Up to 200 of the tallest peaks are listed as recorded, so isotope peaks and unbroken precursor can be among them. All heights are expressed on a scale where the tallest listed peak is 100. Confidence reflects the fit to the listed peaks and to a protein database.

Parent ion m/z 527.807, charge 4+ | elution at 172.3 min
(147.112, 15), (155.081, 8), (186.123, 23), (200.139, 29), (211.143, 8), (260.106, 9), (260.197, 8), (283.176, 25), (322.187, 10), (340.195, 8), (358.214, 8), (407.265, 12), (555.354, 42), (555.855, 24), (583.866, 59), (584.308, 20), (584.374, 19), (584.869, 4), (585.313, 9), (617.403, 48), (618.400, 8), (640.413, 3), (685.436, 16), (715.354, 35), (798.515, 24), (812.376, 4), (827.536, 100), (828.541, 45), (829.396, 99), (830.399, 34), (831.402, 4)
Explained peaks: 147.112 y1, 155.081 internal GP, 186.123 internal GK, 200.139 a2, 211.143 internal PL, 260.197 y2, 283.176 internal PGK, 340.195 internal GPGK, 358.214 internal PLF, 407.265 y3, 555.354 y10 2+, 555.855 y10 2+ 13C, 583.866 y11 2+, 584.308 b5, 585.313 b5 13C, 617.403 y5, 640.413 y12 2+, 715.354 b6, 812.376 b7-NH3, 827.536 y7, 828.541 y7 13C, 829.396 b7, 830.399 b7 13C, 831.402 b7 13C2
Top candidate: NIRAEMNIGPGKPLPLFLK (0.99)
Modifications: none; Molecular formula: C97H162N26O24S; Calculated monoisotopic mass: 2107.1976 Da; Explained intensity: 88%; Bonds covered: 10 of 18; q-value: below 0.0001; Protein's organism: Pseudomonas putida; Order not fixed by the main ion series: N1-E5, P10-K12, P13-L14, P15-L16

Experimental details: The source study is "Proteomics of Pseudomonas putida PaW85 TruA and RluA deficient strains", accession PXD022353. Sample from Pseudomonas putida KT2440. The sample: strain: PaW85 (KT2440 isogenic); material: whole cells; genotype: wild type; medium: M9 glucose + casamino acids; time: mid-log phase. The proteins had been digested by trypsin. Which instrument? LTQ Orbitrap XL.